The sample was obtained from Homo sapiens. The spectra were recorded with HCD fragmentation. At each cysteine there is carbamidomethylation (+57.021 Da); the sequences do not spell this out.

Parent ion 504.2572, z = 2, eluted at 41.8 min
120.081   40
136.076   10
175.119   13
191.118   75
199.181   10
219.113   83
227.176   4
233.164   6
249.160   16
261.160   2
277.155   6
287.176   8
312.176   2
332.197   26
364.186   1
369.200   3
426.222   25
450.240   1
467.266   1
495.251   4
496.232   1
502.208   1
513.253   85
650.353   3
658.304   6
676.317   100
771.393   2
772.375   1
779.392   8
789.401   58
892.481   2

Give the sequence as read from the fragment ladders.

Precursor m/z = 504.2572, charge = 2+, neutral mass = 1006.500 Da.

y ions in order from the C-terminus, measured from water plus a proton (19.018):
y1 175.119: +156.101 = R
y2 312.176: +137.057 = H
y3 369.200: +57.024 = G
y4 426.222: +57.022 = G
y5 513.253: +87.031 = S
y6 676.317: +163.064 = Y
y7 789.401: +113.084 = L/I
Last y ion to whole peptide (MH+): 218.11 = tentatively A + F, order unknown

b series, read from the N-terminus, starting from a proton (1.007):
b2 219.113: +218.106 = tentatively A + F, order unknown
b3 332.197: +113.084 = L/I

These singly charged ions give only part of the sequence: <gap 218.106>LYSGGHR. L stands for leucine or isoleucine, which have the same mass.

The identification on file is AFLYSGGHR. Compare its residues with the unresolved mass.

218.106 = AF (calculated 218.106)
Whole peptide: calculated 1006.498 Da, measured 1006.500.

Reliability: 0.99
Peak assignments: 120.081 [immonium F]; 136.076 [immonium Y]; 175.119 [y1]; 191.118 [a2]; 219.113 [b2]; 233.164 [int FL-CO]; 249.160 [int LY-CO]; 261.160 [int FL]; 277.155 [int LY]; 312.176 [y2]; 332.197 [b3]; 364.186 [int LYS]; 369.200 [y3]; 426.222 [y4]; 496.232 [y5-NH3]; 513.253 [y5]; 658.304 [y6-H2O]; 676.317 [y6]; 771.393 [y7-H2O]; 772.375 [y7-NH3]; 789.401 [y7]